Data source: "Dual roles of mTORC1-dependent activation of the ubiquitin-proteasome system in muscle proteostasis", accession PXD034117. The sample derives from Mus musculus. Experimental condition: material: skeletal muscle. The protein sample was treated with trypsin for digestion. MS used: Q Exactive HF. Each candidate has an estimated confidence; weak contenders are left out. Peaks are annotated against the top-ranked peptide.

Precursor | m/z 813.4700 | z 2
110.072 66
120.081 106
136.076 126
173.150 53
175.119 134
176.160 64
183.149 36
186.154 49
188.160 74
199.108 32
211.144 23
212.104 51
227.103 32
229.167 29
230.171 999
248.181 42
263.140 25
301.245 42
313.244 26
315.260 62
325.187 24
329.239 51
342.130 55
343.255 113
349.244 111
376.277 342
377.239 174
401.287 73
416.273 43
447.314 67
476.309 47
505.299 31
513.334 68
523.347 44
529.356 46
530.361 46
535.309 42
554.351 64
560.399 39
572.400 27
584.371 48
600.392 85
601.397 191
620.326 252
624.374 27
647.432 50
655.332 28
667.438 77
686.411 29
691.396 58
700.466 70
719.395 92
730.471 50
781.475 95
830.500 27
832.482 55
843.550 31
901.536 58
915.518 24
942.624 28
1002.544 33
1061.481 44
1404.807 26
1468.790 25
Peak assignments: 376.277 (y1), 447.314 (y2), 560.399 (y3), 647.432 (y4), 377.239 (b1), 505.299 (b2), 620.326 (b3), 719.395 (b4), 832.482 (b5), 730.471 (y5-64), 843.550 (y6-64), 942.624 (y7-64), 915.518 (b6-64), 1002.544 (b7-64), 349.244 (a1), 691.396 (a4), 781.475 (precursor-64^2+), 120.081 (F immonium), 230.171 (intact tag)
Interpretation: (+229.16)-FQDVLM(+15.99)SLAK(+229.16), probability 99%
Modifications: a TMT 6/10/11-plex tag on the N-terminus, oxidation on M6 and a TMT 6/10/11-plex tag on K10; Theoretical neutral mass: 1624.9264 Da; Matched intensity: 52%; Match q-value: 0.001; Protein match: Talin-2 (Tln2, Q71LX4); Residues: 668-677; Taxon: Mus musculus; Precursor neutral mass: 1624.925 Da